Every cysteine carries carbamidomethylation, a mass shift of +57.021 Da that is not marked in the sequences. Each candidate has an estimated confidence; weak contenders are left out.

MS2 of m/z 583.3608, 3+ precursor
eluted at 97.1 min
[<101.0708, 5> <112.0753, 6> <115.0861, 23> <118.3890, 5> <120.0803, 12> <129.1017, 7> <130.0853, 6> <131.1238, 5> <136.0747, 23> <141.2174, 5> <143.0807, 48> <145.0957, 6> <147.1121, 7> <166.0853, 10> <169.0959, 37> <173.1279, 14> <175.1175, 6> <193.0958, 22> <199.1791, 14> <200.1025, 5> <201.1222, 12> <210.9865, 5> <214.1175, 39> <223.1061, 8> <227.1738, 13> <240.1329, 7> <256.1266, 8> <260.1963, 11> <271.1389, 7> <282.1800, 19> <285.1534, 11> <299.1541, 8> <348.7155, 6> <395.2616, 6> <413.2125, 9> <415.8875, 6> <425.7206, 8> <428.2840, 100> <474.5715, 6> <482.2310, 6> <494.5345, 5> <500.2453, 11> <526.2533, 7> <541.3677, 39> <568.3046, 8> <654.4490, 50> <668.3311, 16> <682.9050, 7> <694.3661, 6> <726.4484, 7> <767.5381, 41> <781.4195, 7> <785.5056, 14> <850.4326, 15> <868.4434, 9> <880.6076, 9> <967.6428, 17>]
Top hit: AAAAGASPALSLLLIPALK
Confidence in the match: very strong, 99%
Other contenders: none
Modified residues: none; Elemental formula: C81H142N20O22; Monoisotopic mass: 1747.0608 Da; Error: -0.1 ppm; Intensity explained: 74%; Bond coverage: 14 of 18; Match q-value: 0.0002; Neutral mass: 1747.061 Da
Annotation:
a2 115.0861
y1-H2O 129.1017
y1-NH3 130.0853
b2 143.0807
y1 147.1121
internal PA 169.0959
internal LS-CO 173.1279
internal LL-CO 199.1791
internal AAG 200.1025
internal LS 201.1222
b3 214.1175
internal LL 227.1738
internal ASP 256.1266
y2 260.1963
internal AAAG 271.1389
internal PAL 282.1800
b4 285.1534
internal LIPA 395.2616
b6 413.2125
y4 428.2840
b7-H2O 482.2310
b7 500.2453
y5 541.3677
y6 654.4490
b9 668.3311
y7 767.5381
b10 781.4195
b11-H2O 850.4326
b11 868.4434
y8 880.6076
y9 967.6428

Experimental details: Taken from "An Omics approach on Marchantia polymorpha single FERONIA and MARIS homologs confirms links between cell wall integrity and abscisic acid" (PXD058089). This one is from Marchantia polymorpha. Conditions of this sample: run type: fraction series; material: thallus with rhizoids; pooled conditions: Tak-1, Tak-2, Mpfer-1, Mpmri-1; extract: strong cation exchange fractionation; fraction: SCX fraction 7. Digestion of the proteins employed trypsin. Instrument used: Q Exactive Plus. Fragmentation used: HCD.